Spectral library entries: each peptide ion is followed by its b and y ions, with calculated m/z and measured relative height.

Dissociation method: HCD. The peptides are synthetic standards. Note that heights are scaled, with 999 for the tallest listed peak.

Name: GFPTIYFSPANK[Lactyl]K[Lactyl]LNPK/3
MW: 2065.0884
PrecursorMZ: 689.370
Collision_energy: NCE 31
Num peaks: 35
147.113 136 y1+
205.097 163 b2+
244.166 999 y2+
302.150 44 b3+
336.208 57 y5++
358.208 529 y3+
403.198 53 b4+
436.266 113 y6++
471.293 344 y4+
493.287 76 y7++
516.282 82 b5+
528.806 10 y8++
577.332 649 y9++
620.848 180 y10++
671.409 437 y5+
679.345 64 b6+
694.383 3 y11++
698.351 6 b12++
775.914 5 y12++
798.409 21 b13++
826.413 19 b7+
832.456 1 y13++
871.525 220 y6+
913.445 16 b8+
931.507 3 y15++
985.568 309 y7+
1056.605 133 y8+
1081.535 10 b10+
1153.658 273 y9+
1195.578 6 b11+
1240.690 121 y10+
1387.758 52 y11+
1395.694 4 b12+
1550.821 26 y12+
1663.905 2 y13+

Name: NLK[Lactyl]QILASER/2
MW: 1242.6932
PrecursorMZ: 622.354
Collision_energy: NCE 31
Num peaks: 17
175.119 497 y1+
228.134 218 b2+
304.162 40 y2+
391.194 229 y3+
408.732 37 y7++
428.250 606 b3+
462.231 342 y4+
508.790 200 y8++
556.309 131 b4+
565.332 54 y9++
575.315 502 y5+
669.393 44 b5+
688.399 637 y6+
782.477 33 b6+
816.457 999 y7+
940.546 9 b8+
1016.573 644 y8+

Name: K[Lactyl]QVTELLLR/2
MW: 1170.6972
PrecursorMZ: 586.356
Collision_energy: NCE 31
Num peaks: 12
175.119 809 y1+
265.153 8 b4++
288.203 166 y2+
322.211 48 y5++
329.182 962 b2+
401.287 122 y3+
428.250 699 b3+
514.371 115 y4+
643.414 12 y5+
744.461 564 y6+
843.530 999 y7+
971.588 422 y8+

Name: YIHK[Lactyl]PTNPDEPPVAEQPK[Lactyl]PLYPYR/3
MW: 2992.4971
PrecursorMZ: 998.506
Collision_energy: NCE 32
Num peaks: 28
175.119 494 y1+
338.182 171 y2+
356.195 27 y5++
404.721 28 y6++
414.214 205 b3+
435.235 394 y3+
512.267 56 b8++
553.306 178 y8++
598.298 111 y4+
614.330 223 b4+
682.828 18 b11++
731.354 35 b12++
780.888 82 b13++
808.435 802 y6+
815.435 51 y13++
863.962 106 y14++
880.928 35 b15++
926.473 172 b7+
928.483 186 y15++
993.484 22 b17++
1105.604 999 y8+
1198.610 35 b20++
1267.595 459 b10+
1290.653 138 y21++
1362.705 177 y10+
1433.742 126 y11+
1560.769 34 b13+
1629.864 35 y13+

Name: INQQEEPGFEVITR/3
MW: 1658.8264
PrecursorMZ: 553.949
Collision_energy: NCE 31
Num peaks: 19
175.119 999 y1+
228.134 339 b2+
276.167 481 y2+
356.193 186 b3+
389.251 545 y3+
411.229 113 y7++
459.756 865 y8++
488.319 596 y4+
613.294 113 b5+
617.362 541 y5+
652.828 23 y11++
742.337 172 b6+
764.430 406 y6+
773.878 86 y13++
821.452 516 y7+
896.411 112 b8+
918.504 442 y8+
1047.547 24 y9+
1172.522 25 b10+

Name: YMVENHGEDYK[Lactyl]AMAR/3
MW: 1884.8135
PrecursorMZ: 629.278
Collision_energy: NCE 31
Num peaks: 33
175.119 361 y1+
224.620 10 y4++
246.156 129 y2+
295.111 361 b2+
324.679 30 y5++
377.197 191 y3+
387.666 11 b6++
394.180 27 b3+
406.210 44 y6++
448.234 500 y4+
463.724 37 y7++
523.222 26 b4+
538.211 56 b9++
625.285 406 y10++
648.350 255 y5+
682.307 243 y11++
719.801 12 b11++
746.828 196 y12++
755.319 9 b12++
774.324 4 b6+
796.362 999 y13++
811.413 204 y6+
856.358 23 b14++
861.882 310 y14++
926.440 223 y7+
960.388 34 b8+
1055.483 78 y8+
1075.415 113 b9+
1112.504 525 y9+
1238.478 29 b10+
1249.563 75 y10+
1363.606 17 y11+
1492.649 12 y12+

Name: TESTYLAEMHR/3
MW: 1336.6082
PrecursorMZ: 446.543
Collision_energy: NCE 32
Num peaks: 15
175.119 513 y1+
222.113 82 y3++
231.098 515 b2+
322.153 259 y5++
419.177 63 b4+
443.218 269 y3+
460.226 108 y7++
510.750 171 y8++
554.266 257 y9++
572.261 346 y4+
582.255 72 b10++
643.298 999 y5+
756.382 412 y6+
919.445 185 y7+
1020.493 32 y8+

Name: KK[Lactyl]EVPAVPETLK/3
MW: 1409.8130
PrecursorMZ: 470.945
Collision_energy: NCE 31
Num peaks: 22
147.113 313 y1+
229.634 7 b3++
260.197 60 y2+
279.168 12 b4++
294.174 315 y5++
327.695 89 b5++
329.218 98 b2+
343.708 23 y6++
361.245 117 y3+
363.213 3 b6++
412.747 9 b7++
427.753 60 y8++
458.261 76 b3+
490.287 33 y4+
557.329 338 b4+
587.340 999 y5+
654.382 2 b5+
686.408 101 y6+
725.419 575 b6+
757.445 59 y7+
824.488 53 b7+
854.498 5 y8+